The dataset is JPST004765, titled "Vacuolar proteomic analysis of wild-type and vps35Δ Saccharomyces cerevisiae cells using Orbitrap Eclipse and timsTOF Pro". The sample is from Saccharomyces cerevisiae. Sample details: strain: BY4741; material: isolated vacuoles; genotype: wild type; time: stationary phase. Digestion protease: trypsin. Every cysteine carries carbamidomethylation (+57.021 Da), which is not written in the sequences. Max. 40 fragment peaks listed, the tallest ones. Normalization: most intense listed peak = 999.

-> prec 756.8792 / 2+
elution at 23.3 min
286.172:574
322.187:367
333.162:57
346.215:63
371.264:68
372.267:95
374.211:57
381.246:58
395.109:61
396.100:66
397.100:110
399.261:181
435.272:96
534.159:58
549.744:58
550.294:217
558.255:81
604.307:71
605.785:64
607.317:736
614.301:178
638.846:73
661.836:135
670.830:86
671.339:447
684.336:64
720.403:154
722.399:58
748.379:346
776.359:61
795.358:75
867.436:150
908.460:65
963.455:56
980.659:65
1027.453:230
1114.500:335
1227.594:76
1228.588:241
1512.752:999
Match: TALLSCM[Oxidation]LGDLFR, probability 99%
Elemental formula: C65H109N17O20S2
Precursor error: -2.5 ppm
Matched intensity: 73%
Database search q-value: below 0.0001
From protein: Metal resistance protein YCF1 (YCF1, P39109)
Observed mass: 1511.744 Da
Order not fixed by the main ion series: T1-A2, F12-R13
Marked peaks: 286.17 is b3 | 322.19 is y2 | 371.26 is a4 | 381.25 is b4-H2O | 399.26 is b4 | 435.27 is y3 | 550.29 is y4 | 605.79 is y10-NH3 2+ | 607.32 is y5 | 614.30 is y10 2+ | 661.84 is y11-H2O 2+ | 670.83 is y11 2+ | 720.40 is y6 | 748.38 is precursor-NH3 2+ | 867.44 is y7 | 963.46 is b9 | 1027.45 is y8 | 1114.50 is y9 | 1227.59 is y10 | 1512.75 is precursor